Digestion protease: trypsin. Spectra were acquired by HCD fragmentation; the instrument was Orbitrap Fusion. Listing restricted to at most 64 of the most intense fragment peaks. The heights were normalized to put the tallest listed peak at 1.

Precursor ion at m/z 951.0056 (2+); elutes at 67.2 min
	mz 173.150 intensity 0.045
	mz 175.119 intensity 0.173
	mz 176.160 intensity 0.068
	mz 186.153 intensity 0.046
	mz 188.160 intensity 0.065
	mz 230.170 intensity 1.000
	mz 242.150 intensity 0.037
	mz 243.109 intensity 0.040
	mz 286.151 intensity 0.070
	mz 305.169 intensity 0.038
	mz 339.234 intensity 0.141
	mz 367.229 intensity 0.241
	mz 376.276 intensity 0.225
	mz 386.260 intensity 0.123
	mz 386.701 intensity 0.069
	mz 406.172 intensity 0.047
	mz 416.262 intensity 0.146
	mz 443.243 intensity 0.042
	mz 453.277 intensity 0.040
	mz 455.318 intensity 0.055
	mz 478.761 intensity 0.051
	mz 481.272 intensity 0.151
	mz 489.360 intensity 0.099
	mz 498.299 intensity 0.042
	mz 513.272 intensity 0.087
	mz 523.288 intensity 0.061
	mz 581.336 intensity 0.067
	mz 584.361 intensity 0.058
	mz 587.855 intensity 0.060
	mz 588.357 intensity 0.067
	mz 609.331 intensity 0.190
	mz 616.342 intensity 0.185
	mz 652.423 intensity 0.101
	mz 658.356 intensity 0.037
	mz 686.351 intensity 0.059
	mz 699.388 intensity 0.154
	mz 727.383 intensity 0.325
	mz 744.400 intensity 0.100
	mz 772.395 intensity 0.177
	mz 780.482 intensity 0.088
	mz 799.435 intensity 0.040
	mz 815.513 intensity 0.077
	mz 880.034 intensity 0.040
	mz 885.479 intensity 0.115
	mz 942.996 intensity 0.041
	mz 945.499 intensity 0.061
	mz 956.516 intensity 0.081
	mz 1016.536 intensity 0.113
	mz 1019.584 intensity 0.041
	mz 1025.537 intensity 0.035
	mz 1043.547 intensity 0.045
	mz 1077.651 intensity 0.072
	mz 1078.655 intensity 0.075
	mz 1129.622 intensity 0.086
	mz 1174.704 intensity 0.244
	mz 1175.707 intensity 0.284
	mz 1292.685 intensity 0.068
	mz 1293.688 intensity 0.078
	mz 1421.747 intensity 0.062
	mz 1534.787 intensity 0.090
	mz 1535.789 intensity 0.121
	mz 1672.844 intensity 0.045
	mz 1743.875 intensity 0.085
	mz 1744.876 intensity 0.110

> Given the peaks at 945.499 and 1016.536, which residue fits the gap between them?
The observed gap, 71.037, agrees with the residue mass of alanine (A), 71.037.

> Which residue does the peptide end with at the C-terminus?
R, that is, arginine.

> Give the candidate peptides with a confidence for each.
- (+229.16)-HNQYIASLEAELQR, probability 0.99

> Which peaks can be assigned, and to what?
175.119 y1, 230.170 tag ion, 286.151 y2-NH3, 339.234 a1, 367.229 b1, 406.172 int NQY, 416.262 y3, 453.277 a2, 481.272 b2, 513.272 b7-H2O++, 581.336 a3, 609.331 b3, 616.342 y5, 744.400 a4, 772.395 b4, 885.479 b5, 945.499 y8, 956.516 b6, 1016.536 y9, 1025.537 b7-H2O, 1043.547 b7, 1129.622 y10, 1292.685 y11, 1293.688 y11 iso1, 1534.787 y13, 1535.789 y13 iso1

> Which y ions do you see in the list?
y1, y3, y5, y8, y9, y10, y11 and y13.

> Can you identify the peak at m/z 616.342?
The peak at m/z 616.342 is y5: the last 5 residues (AELQR), charge 1+.

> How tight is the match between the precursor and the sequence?
The calculated value is m/z 951.0076, and the resulting error is -2.1 ppm.